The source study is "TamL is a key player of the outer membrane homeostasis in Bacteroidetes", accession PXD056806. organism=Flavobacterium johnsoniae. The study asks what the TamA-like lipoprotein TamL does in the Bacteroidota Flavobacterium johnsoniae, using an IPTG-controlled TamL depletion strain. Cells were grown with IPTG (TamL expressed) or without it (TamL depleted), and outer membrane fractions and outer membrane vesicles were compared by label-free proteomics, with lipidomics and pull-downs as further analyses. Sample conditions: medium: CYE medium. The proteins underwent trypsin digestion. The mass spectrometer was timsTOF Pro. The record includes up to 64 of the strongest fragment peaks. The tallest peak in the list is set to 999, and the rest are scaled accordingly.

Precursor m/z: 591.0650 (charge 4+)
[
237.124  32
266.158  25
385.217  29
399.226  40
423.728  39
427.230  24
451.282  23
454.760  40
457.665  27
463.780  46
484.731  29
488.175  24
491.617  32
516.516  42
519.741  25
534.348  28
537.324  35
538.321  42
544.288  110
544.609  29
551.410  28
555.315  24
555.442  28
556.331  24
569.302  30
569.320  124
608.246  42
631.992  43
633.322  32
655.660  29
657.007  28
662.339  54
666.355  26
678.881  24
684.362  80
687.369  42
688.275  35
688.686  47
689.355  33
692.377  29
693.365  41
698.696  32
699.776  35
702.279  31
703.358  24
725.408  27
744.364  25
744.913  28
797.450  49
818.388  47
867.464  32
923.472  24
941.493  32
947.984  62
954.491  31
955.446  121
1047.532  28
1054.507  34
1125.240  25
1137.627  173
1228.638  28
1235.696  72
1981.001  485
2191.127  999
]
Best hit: GLPISC[Carbamidomethyl]FNVHVPDKIEGITHK (confidence 0.99)
Modifications: carbamidomethylation on C6
Molecular formula: C106H169N29O30S
Calculated monoisotopic mass: 2360.2311 Da
Explained intensity: 60%
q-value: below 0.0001
Protein: Ribonucleoside-diphosphate reductase, alpha chain (BKM63_19655, A0A1J7BNB6)
Location: 91-111
Species: Flavobacterium johnsoniae
Observed mass: 2360.231 Da
Residues the ladder does not order: G1-L2, F7-N8, H10-V11, P12-K14, G17-I18, H20-K21
Assigned peaks: {"385.217": "y3", "555.315": "y5", "684.362": "y6", "797.450": "y7", "399.226": "y7^2", "1137.627": "y10", "569.320": "y10^2", "687.369": "y12^2", "491.617": "y13^3", "867.464": "y15^2", "631.992": "y16^3", "1981.001": "y17", "1047.532": "y18^2", "698.696": "y18^3", "2191.127": "y19", "693.365": "b19^3", "266.158": "y2-18", "537.324": "y5-18", "666.355": "y6-18", "454.760": "y8-17^2", "923.472": "b17-18^2"}